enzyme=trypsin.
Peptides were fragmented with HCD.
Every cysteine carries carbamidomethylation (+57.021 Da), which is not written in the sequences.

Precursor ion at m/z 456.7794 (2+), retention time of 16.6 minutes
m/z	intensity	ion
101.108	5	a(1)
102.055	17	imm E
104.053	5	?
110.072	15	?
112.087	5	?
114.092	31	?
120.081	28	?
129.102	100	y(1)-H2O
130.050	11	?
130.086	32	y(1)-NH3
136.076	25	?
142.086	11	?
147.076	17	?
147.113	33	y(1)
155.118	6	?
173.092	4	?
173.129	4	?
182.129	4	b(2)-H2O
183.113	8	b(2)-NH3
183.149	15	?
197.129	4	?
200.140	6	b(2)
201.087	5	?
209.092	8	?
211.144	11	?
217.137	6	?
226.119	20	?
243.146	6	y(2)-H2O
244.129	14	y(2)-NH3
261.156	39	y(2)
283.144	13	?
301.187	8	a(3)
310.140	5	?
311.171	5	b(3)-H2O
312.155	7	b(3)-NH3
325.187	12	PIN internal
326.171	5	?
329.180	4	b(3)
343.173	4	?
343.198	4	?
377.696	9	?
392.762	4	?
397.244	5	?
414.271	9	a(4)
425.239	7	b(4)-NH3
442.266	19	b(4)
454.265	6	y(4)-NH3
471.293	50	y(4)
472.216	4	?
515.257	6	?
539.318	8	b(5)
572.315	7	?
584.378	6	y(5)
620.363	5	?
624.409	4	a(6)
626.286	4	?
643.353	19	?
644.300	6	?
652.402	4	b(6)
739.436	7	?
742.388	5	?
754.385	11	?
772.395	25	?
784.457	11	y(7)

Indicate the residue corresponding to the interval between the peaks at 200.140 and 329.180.
The step is 129.040; glutamate (E) has residue mass 129.043 and matches it.

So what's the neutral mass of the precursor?
It is 911.544 Da, since (m/z − 1.00728) × 2 gives that value.

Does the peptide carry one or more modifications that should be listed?
None to report.

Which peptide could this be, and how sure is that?
- KAEIPINK: high